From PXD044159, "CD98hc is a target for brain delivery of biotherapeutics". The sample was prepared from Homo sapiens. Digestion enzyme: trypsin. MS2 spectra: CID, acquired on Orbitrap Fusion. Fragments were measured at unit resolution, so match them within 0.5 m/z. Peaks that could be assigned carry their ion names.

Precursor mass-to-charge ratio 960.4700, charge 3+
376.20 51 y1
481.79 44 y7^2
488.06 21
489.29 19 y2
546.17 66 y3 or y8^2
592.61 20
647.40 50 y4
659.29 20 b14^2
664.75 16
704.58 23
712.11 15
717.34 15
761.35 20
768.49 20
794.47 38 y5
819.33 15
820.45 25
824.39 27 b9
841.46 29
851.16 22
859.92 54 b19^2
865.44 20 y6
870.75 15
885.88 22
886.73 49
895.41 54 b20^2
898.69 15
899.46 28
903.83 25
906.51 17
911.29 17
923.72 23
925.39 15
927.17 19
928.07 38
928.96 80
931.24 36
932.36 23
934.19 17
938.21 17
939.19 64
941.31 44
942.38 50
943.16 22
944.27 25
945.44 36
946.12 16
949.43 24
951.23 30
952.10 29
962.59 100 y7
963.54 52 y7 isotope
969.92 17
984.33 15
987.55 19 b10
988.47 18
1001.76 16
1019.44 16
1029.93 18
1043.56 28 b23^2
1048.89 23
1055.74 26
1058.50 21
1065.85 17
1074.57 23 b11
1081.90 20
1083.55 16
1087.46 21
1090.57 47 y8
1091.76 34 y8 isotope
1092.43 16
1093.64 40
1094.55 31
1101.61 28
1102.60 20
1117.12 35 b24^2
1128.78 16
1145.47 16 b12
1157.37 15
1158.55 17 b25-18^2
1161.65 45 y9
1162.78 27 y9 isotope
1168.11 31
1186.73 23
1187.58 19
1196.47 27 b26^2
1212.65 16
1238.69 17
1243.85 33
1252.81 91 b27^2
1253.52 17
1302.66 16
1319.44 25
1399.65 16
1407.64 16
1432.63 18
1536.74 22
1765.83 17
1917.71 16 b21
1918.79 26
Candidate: VVHASGDASYSAGDSGDAAAQPAFTGIK(+229.16)
Est. probability: 99%
Competing matches: none
PTMs: a TMT 6/10/11-plex tag on K28
Chemical formula: C121[13C]4H192N33[15N]O44
Calculated mass: 2878.3936 Da
Precursor mass error: -1.9 ppm
Explained intensity: 37%
From protein: Band 4.1-like protein 3 (EPB41L3, Q9Y2J2)
Taxon: Homo sapiens